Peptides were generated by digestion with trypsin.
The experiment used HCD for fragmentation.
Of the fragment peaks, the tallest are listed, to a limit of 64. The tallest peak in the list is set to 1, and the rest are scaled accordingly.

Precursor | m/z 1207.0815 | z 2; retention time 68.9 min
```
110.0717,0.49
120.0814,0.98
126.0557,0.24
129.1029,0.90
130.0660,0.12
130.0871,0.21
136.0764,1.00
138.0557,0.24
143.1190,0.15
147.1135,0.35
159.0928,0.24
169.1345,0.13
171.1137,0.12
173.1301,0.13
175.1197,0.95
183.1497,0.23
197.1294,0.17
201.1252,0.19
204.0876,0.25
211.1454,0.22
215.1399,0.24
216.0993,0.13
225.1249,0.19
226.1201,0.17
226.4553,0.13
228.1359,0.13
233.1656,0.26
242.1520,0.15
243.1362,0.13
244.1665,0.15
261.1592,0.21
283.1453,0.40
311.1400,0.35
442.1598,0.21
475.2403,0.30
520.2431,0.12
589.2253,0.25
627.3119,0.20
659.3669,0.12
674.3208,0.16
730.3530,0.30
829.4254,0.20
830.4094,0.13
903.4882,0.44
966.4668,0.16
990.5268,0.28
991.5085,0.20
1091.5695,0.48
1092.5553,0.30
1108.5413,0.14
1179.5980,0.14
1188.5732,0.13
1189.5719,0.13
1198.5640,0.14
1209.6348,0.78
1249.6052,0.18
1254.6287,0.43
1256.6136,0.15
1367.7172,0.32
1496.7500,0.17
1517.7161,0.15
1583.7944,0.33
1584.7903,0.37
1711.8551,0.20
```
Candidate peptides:
1. FYYDLQSELYTSPFAIYHR [almost certain]
Calculated monoisotopic mass: 2412.1426 Da | Precursor error: +2.4 ppm | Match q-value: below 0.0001 | Precursor neutral mass: 2412.148 Da | Order not fixed by the main ion series: F1-Y2, Y3-D4, P13-F14, A15-I16, Y17-H18
Matched peaks: 136.0764 is Y immonium | 120.0814 is F immonium | 175.1197 is y1 | 110.0717 is H immonium | 1091.5695 is y9 | 903.4882 is y7 | 1254.6287 is y10 | 283.1453 is a2 | 1584.7903 is y13 isotope | 311.1400 is b2 | 1583.7944 is y13 | 1367.7172 is y11 | 475.2403 is y3 | 990.5268 is y8 | 589.2253 is b4 | 215.1399 is int(EL-CO) | 442.1598 is int(YYD) | 1711.8551 is y14 | 225.1249 is int(EL-H2O) | 1496.7500 is y12 | 242.1520 is int(LQ) | 1198.5640 is prec-NH3 2+ | 243.1362 is int(EL) | 216.0993 is int(QS) | 520.2431 is int(YDLQ) | 659.3669 is y5